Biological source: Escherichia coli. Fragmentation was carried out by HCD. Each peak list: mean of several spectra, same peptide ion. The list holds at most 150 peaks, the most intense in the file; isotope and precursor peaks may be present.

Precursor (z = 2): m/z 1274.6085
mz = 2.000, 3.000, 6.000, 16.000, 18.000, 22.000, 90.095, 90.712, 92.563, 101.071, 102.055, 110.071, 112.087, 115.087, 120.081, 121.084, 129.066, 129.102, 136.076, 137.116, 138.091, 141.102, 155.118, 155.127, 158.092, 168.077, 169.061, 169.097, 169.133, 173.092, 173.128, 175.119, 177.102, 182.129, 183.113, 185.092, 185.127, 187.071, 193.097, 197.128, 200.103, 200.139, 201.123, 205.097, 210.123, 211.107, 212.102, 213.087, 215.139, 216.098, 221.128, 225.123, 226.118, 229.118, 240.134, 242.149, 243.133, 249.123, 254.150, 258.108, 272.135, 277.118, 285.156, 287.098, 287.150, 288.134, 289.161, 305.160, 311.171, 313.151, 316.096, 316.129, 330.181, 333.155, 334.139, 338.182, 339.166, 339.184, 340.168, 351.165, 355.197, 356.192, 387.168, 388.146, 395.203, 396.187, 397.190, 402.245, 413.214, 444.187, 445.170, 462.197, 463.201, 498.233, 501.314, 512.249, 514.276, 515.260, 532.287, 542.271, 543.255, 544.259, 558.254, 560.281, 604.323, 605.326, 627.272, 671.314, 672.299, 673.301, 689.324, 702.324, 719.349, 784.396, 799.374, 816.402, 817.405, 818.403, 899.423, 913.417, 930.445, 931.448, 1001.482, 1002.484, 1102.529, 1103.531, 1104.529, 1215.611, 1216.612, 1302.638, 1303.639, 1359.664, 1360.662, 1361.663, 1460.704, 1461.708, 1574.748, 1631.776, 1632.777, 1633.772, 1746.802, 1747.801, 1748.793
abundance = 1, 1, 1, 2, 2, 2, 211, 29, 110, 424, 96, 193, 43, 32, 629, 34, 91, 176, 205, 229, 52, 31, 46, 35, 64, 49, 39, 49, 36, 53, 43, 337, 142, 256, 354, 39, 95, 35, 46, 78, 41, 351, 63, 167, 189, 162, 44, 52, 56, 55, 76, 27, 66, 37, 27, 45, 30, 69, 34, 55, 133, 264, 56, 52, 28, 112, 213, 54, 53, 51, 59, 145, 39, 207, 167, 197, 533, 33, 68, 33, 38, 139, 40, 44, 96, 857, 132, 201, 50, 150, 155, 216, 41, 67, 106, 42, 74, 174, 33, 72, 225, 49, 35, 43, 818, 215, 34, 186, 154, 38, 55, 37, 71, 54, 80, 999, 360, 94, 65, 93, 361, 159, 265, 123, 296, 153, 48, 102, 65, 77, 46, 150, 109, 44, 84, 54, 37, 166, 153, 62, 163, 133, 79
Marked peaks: 175.119 is y1, 289.161 is y2, 402.245 is y3, 501.314 is y4, 604.323 is y5, 719.349 is y6, 816.402 is y7, 930.445 is y8, 1001.482 is y9, 1102.529 is y10, 1215.611 is y11, 1302.638 is y12, 1359.664 is y13, 1460.704 is y14, 1574.748 is y15, 1631.776 is y16, 1746.802 is y17, 356.192 is b3, 413.214 is b4, 560.281 is b5, 689.324 is b6, 158.092 is y1-NH3, 272.135 is y2-NH3, 702.324 is y6-NH3, 799.374 is y7-NH3, 913.417 is y8-NH3, 210.123 is b2-H2O, 211.107 is b2-NH3, 338.182 is b3-H2O, 339.166 is b3-NH3, 395.203 is b4-H2O, 396.187 is b4-NH3, 542.271 is b5-H2O, 543.255 is b5-NH3, 671.314 is b6-H2O, 672.299 is b6-NH3, 784.396 is b7-H2O, 899.423 is b8-H2O, 101.071 is a1, 200.139 is a2, 532.287 is a5, 173.092 is int. TA, 173.128 is int. SL-CO, 177.102 is int. GF-CO, 183.113 is int. SL-H2O, 185.092 is int. PD-CO, 197.128 is int. LT-H2O, 201.123 is int. SL, 205.097 is int. GF, 212.102 is int. NP, 213.087 is int. PD, 215.139 is int. LT, 216.098 is int. NT, 225.123 is int. EI-H2O, 229.118 is int. IN[+0.9840], 243.133 is int. EI, 249.123 is int. FE-CO, 277.118 is int. FE, 285.156 is int. VQG, 287.098 is int. N[+0.9840]GN, 316.096 is int. PDC, 316.129 is int. GFE-H2O, 333.155 is int. QGF, 334.139 is int. GFE, 388.146 is int. N[+0.9840]GNT, 462.197 is int. QGFE, 102.055 is imm E, 112.087 is imm R-NH3, 120.081 is imm F, 121.084 is imm F 13C, 339.184 is b3-H2O 13C, 340.168 is b3-NH3 13C, 397.190 is b4-NH3 13C, 463.201 is int. QGFE 13C, 544.259 is b5-NH3 13C, 605.326 is y5 13C, 673.301 is b6-NH3 13C, 817.405 is y7 13C, 818.403 is y7 13C2, 931.448 is y8 13C, 1002.484 is y9 13C, 1103.531 is y10 13C, 1104.529 is y10 13C2, 1216.612 is y11 13C, 1303.639 is y12 13C, 1360.662 is y13 13C, 1361.663 is y13 13C2, 1461.708 is y14 13C, 1632.777 is y16 13C, 1633.772 is y16 13C2, 1747.801 is y17 13C, 1748.793 is y17 13C2
Plausible peptides:
1. QVQGFEIN[+0.9840]GNTGSLTANPDCVINR [0.99]
PTMs: deamidation on N8 | Molecular formula: C106H170N32O39S | Protein's organism: Escherichia coli | Residues the ladder does not order: Q1-Q3